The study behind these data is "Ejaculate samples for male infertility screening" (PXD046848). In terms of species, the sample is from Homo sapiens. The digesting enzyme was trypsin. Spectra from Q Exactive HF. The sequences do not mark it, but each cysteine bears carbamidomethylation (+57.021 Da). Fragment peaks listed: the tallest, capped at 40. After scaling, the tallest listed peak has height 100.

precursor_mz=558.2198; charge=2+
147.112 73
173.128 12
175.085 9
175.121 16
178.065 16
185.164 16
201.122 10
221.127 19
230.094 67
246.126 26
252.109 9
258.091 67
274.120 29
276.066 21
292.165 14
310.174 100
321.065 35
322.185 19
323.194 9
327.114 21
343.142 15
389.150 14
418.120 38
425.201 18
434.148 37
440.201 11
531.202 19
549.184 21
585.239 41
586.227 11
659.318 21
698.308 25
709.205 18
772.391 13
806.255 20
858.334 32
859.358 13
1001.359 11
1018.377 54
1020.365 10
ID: PCCLCDYK
Certainty: 0.99
Elemental formula: C45H70N12O15S3
Monoisotopic mass: 1114.4246 Da
Share of listed intensity explained: 70%
Bonds covered: 7 of 7
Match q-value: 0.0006
Taxon: Homo sapiens
Peptide ends: one end was not made by the enzyme
Order not shown by the fragments: none
Fragment annotation:
- 147.112: y1
- 230.094: a2
- 246.126: internal CL-CO
- 258.091: b2
- 274.120: internal CL
- 292.165: y2-H2O
- 310.174: y2
- 321.065: internal CC
- 389.150: internal LCD
- 418.120: b3
- 425.201: y3
- 434.148: internal CCL
- 531.202: b4
- 585.239: y4
- 698.308: y5
- 806.255: b6
- 858.334: y6
- 1001.359: y7-NH3
- 1018.377: y7